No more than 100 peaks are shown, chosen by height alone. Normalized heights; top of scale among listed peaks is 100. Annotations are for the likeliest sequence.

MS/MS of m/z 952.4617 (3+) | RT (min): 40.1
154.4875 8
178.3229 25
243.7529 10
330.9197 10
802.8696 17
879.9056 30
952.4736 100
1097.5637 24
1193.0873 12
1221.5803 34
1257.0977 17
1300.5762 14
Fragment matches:
ion	m/z
y15 2+	802.8696
y17 2+	879.9056
b12	1097.5637
y23 2+	1193.0873
y24 2+	1221.5803
y25 2+	1257.0977
Candidate: LAASAGNSRPATPGPASGNDEVSEETTLR [tentative]
Observed mass: 2854.363 Da

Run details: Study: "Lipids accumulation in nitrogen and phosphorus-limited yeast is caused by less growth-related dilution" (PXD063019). The study covers Yarrowia lipolytica and Rhodotorula toruloides. Experimental condition: strain: IFO0880; material: cells; method: label-free data-dependent acquisition, Orbitrap Fusion Lumos. The proteins were cleaved with trypsin. Fragmentation by HCD.